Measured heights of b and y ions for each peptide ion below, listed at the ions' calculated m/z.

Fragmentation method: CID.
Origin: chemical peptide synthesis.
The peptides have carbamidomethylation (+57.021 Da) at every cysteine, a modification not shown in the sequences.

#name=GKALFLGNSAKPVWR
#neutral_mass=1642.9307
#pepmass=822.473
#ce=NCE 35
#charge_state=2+
* mz:344.2130 int:2 "b(7) 2+"
* mz:361.1983 int:6 "y(2)"
* mz:370.2449 int:6 "b(4)"
* mz:401.2345 int:1 "b(8) 2+"
* mz:460.2667 int:4 "y(3)"
* mz:507.7776 int:2 "y(9) 2+"
* mz:517.3133 int:12 "b(5)"
* mz:557.3195 int:100 "y(4)"
* mz:564.3196 int:4 "y(10) 2+"
* mz:630.3973 int:25 "b(6)"
* mz:637.8538 int:7 "y(11) 2+"
* mz:642.3771 int:2 "b(13) 2+"
* mz:685.4144 int:21 "y(5)"
* mz:687.4188 int:10 "b(7)"
* mz:694.3959 int:21 "y(12) 2+"
* mz:729.9144 int:32 "y(13) 2+"
* mz:735.4168 int:1 "b(14) 2+"
* mz:756.4515 int:16 "y(6)"
* mz:793.9619 int:2 "y(14) 2+"
* mz:801.4617 int:12 "b(8)"
* mz:843.4835 int:18 "y(7)"
* mz:888.4938 int:7 "b(9)"
* mz:957.5265 int:18 "y(8)"
* mz:959.5309 int:18 "b(10)"
* mz:1014.5479 int:85 "y(9)"
* mz:1087.6259 int:50 "b(11)"
* mz:1127.6320 int:46 "y(10)"
* mz:1184.6786 int:1 "b(12)"
* mz:1274.7004 int:25 "y(11)"
* mz:1283.7471 int:5 "b(13)"
* mz:1387.7844 int:4 "y(12)"
* mz:1458.8217 int:1 "y(13)"
* mz:1469.8263 int:8 "b(14)"
END

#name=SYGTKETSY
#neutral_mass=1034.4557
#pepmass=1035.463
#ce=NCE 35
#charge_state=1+
* mz:308.1241 int:1 "b(3)"
* mz:409.1718 int:16 "b(4)"
* mz:499.2035 int:7 "y(4)"
* mz:537.2667 int:15 "b(5)"
* mz:627.2985 int:27 "y(5)"
* mz:666.3093 int:84 "b(6)"
* mz:728.3461 int:16 "y(6)"
* mz:767.3570 int:92 "b(7)"
* mz:785.3676 int:60 "y(7)"
* mz:854.3890 int:100 "b(8)"
* mz:948.4309 int:4 "y(8)"
END

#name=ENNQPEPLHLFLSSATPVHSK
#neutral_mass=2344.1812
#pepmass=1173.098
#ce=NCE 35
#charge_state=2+
* mz:371.2037 int:9 "y(3)"
* mz:486.1943 int:6 "b(4)"
* mz:567.3250 int:71 "y(5)"
* mz:668.3726 int:17 "y(6)"
* mz:712.2897 int:11 "b(6)"
* mz:739.4097 int:11 "y(7)"
* mz:817.4567 int:23 "y(15) 2+"
* mz:826.4418 int:26 "y(8)"
* mz:913.4738 int:57 "y(9)"
* mz:922.4265 int:14 "b(8)"
* mz:930.5043 int:77 "y(17) 2+"
* mz:987.9996 int:6 "b(18) 2+"
* mz:1026.5579 int:29 "y(10)"
* mz:1051.5551 int:29 "y(19) 2+"
* mz:1056.5291 int:49 "b(19) 2+"
* mz:1059.4854 int:23 "b(9)"
* mz:1100.0450 int:94 "b(20) 2+"
* mz:1286.7103 int:40 "y(12)"
* mz:1319.6378 int:26 "b(11)"
* mz:1423.7692 int:43 "y(13)"
* mz:1432.7219 int:31 "b(12)"
* mz:1519.7540 int:9 "b(13)"
* mz:1606.7860 int:6 "b(14)"
* mz:1633.9060 int:100 "y(15)"
* mz:1677.8231 int:14 "b(15)"
* mz:1762.9486 int:11 "y(16)"
* mz:1778.8708 int:54 "b(16)"
* mz:1860.0015 int:43 "y(17)"
* mz:1974.9919 int:31 "b(18)"
END

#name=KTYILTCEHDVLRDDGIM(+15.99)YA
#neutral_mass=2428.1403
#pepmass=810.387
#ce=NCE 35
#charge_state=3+
* mz:253.1183 int:4 "y(2)"
* mz:400.1537 int:6 "y(3)"
* mz:619.3813 int:1 "b(5)"
* mz:631.2977 int:4 "b(10) 2+"
* mz:680.8319 int:6 "b(11) 2+"
* mz:685.2861 int:1 "y(6)"
* mz:710.8299 int:3 "y(12) 2+"
* mz:720.4291 int:32 "b(6)"
* mz:737.3740 int:4 "b(12) 2+"
* mz:775.3512 int:4 "y(13) 2+"
* mz:815.4245 int:3 "b(13) 2+"
* mz:855.3665 int:1 "y(14) 2+"
* mz:872.9380 int:8 "b(14) 2+"
* mz:905.8904 int:3 "y(15) 2+"
* mz:930.4515 int:21 "b(15) 2+"
* mz:956.4142 int:3 "y(8)"
* mz:958.9622 int:7 "b(16) 2+"
* mz:962.4324 int:8 "y(16) 2+"
* mz:1009.5023 int:3 "b(8)"
* mz:1015.5042 int:55 "b(17) 2+"
* mz:1018.9744 int:6 "y(17) 2+"
* mz:1069.4983 int:6 "y(9)"
* mz:1089.0220 int:100 "b(18) 2+"
* mz:1100.5061 int:20 "y(18) 2+"
* mz:1151.0299 int:51 "y(19) 2+"
* mz:1168.5667 int:3 "y(10)"
* mz:1170.5536 int:3 "b(19) 2+"
* mz:1283.5936 int:3 "y(11)"
END

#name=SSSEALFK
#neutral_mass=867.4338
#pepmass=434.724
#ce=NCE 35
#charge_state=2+
* mz:147.1128 int:15 "y(1)"
* mz:175.0713 int:29 "b(2)"
* mz:262.1034 int:2 "b(3)"
* mz:294.1812 int:10 "y(2)"
* mz:304.1761 int:3 "y(5) 2+"
* mz:347.6921 int:10 "y(6) 2+"
* mz:391.1460 int:8 "b(4)"
* mz:407.2653 int:41 "y(3)"
* mz:462.1831 int:2 "b(5)"
* mz:478.3024 int:10 "y(4)"
* mz:575.2672 int:5 "b(6)"
* mz:607.3450 int:14 "y(5)"
* mz:694.3770 int:100 "y(6)"
* mz:722.3356 int:7 "b(7)"
* mz:781.4091 int:3 "y(7)"
END